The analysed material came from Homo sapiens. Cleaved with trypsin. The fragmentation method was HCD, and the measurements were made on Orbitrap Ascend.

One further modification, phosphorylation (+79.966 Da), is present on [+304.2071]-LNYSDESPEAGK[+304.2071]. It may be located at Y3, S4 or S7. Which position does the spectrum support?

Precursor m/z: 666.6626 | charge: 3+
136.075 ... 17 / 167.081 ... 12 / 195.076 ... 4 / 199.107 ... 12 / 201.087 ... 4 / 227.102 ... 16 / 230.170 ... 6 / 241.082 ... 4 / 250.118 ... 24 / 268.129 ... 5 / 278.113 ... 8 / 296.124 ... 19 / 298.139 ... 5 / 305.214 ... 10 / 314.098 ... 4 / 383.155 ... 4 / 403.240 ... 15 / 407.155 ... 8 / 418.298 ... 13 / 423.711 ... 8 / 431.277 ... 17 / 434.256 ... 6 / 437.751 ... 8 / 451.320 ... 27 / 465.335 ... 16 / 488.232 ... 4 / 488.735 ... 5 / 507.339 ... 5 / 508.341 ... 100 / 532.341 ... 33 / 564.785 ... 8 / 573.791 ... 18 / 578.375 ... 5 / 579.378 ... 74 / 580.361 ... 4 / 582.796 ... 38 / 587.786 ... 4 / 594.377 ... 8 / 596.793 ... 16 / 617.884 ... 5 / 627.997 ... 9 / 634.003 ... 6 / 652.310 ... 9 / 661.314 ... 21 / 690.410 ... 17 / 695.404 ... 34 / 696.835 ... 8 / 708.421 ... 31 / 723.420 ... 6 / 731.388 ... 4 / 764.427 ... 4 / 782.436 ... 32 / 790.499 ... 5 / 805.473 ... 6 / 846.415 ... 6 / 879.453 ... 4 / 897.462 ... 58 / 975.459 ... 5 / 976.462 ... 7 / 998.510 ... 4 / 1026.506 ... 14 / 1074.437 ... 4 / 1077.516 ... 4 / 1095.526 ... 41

The modification is located at S7, i.e. [+304.2071]-LNYSDES[+79.9663]PEAGK[+304.2071]. On the basis of b4 at 782.436, b5 at 897.462 and b6 at 1026.506, the site that fits is S7, not S4. The ion evidence from b3 at 695.404, b4 at 782.436 and b5 at 897.462 matches a modified S7 and not a modification on Y3.

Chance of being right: 99%
Matched peaks: Imm-Y = 136.075; int(PE-CO) = 199.107; int(EA) = 201.087; int(PE) = 227.102; int(NY-CO) = 250.118; int(NY) = 278.113; int(PEA) = 298.139; intact tag = 305.214; y5++ = 403.240; b1 = 418.298; y6-H3PO4++ = 437.751; y1 = 451.320; y2 = 508.341; b2 = 532.341; y3 = 579.378; parent-H3PO4+++ = 634.003; y4-H2O = 690.410; b3 = 695.404; y4 = 708.421; b4-H2O = 764.427; b4 = 782.436; y5 = 805.473; b5-H2O = 879.453; b5 = 897.462; a6 = 998.510; b6 = 1026.506; b7-H3PO4 = 1095.526